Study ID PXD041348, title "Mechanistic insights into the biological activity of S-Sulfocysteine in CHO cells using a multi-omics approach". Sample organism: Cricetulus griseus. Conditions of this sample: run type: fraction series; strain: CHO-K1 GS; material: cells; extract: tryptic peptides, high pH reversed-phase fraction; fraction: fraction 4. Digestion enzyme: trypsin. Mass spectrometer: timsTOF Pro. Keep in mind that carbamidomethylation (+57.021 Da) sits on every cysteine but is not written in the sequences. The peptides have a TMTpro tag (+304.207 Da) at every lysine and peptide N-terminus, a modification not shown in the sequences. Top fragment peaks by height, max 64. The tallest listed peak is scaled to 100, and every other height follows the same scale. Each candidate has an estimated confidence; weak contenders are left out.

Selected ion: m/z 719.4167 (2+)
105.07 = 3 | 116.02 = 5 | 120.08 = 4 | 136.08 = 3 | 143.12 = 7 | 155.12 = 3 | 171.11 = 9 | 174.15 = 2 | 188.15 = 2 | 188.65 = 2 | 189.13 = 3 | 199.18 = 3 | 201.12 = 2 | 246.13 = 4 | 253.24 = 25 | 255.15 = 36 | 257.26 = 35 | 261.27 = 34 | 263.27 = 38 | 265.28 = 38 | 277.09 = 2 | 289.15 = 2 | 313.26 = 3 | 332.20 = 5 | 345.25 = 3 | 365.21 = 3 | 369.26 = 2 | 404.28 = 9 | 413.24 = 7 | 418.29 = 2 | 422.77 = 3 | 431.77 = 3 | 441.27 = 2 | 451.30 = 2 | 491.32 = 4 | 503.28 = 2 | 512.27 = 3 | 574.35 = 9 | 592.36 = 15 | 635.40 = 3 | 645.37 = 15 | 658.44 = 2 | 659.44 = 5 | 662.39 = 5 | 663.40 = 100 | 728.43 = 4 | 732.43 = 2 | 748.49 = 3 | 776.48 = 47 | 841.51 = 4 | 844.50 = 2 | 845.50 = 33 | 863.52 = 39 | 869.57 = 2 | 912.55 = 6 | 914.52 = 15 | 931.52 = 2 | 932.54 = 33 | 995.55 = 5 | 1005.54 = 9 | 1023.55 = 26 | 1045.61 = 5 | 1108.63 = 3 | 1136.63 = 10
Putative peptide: VSTALSCLLGL
Estimated probability: 0.99
Modified residues: only the fixed ones
Formula: C57[13C]7H113N13[15N]2O19S
Explained intensity: 44%
Cleavages seen: 8 of 10
Marked peaks: b1 = 404.28 | b2 = 491.32 | b3 = 592.36 | b4 = 663.40 | b5 = 776.48 | b6 = 863.52 | b7 = 1023.55 | b8 = 1136.63 | b3-18 = 574.35 | b6-18 = 845.50 | b7-18 = 1005.54 | a4 = 635.40 | a5 = 748.49 | a7 = 995.55 | internal LS = 201.12